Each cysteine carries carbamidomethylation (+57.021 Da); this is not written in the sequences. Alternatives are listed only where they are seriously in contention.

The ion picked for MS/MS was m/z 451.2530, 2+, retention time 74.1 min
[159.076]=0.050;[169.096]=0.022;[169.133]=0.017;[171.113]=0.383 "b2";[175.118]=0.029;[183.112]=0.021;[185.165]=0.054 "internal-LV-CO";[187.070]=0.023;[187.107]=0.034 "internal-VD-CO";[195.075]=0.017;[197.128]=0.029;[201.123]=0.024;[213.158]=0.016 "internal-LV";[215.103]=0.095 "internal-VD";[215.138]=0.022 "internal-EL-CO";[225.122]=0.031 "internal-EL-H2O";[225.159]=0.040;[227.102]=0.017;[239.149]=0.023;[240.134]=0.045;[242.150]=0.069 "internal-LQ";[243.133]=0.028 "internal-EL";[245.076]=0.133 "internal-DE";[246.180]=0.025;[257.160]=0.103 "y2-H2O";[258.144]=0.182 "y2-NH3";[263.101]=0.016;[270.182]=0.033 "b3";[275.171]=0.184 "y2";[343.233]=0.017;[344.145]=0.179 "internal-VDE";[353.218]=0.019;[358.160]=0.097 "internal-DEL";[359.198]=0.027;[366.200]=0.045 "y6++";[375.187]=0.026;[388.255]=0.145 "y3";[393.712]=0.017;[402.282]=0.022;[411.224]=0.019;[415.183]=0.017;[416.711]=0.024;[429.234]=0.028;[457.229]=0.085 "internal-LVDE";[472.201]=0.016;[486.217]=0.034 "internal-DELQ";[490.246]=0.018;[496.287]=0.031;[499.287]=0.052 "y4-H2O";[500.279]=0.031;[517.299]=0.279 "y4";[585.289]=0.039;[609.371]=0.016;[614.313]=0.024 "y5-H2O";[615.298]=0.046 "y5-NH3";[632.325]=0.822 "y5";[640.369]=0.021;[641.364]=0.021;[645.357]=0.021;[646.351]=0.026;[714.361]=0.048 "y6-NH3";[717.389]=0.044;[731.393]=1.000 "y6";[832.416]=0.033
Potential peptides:
1. GLVDELQK, 0.99
Mods: none | Precursor mass error: -0.2 ppm | Share of listed intensity explained: 82% | Backbone bonds with an ion: 5 of 7 | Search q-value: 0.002 | Protein: Heterodisulfide reductase subunit C (hdrC, O66717) | Protein positions: 95-102 | Species: Aquifex aeolicus | Measured neutral mass: 900.491 Da | Cleavage: one end was not made by the enzyme | Order not shown by the fragments: G1-L2, Q7-K8

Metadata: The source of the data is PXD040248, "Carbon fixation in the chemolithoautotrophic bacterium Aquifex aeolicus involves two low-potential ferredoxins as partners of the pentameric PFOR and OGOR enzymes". The sample is from Aquifex aeolicus. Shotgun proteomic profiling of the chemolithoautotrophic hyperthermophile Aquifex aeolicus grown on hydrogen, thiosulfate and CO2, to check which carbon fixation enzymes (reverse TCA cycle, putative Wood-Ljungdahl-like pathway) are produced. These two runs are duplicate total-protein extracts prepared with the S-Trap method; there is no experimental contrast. Cells lysed, total soluble and membrane proteins solubilised in 5% SDS, trypsin digested on S-Trap micro columns; nano-LC C18 (EASY-spray) on Q Exactive Plus, top-10 data-dependent acquisition, Proteome Discoverer/Sequest search. Conditions of this sample: strain: VF5; material: cells; medium: SME mineral medium with thiosulfate under H2/CO2; time: late exponential phase; extract: total protein extract (5% SDS), S-Trap digestion. The digest was prepared with trypsin. The data were collected using HCD fragmentation.